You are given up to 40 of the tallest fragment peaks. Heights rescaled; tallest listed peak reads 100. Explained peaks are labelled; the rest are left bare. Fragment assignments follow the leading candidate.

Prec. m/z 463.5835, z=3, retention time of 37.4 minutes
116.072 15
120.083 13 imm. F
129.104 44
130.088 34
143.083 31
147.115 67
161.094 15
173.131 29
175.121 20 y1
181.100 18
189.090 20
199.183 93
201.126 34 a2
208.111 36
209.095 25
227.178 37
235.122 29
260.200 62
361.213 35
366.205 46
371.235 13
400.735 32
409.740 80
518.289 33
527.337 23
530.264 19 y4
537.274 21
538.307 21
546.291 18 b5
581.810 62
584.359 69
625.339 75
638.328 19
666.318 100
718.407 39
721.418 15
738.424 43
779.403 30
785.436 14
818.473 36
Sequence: VEGIFNAKPEER
Match probability: 0.90
Formula: C61H97N17O20 | Theoretical neutral mass: 1387.7096 Da | Error: +13.7 ppm | Bonds covered: 3 of 11

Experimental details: Protease: trypsin. Instrument used: Q Exactive HF-X. Fragmentation used: HCD.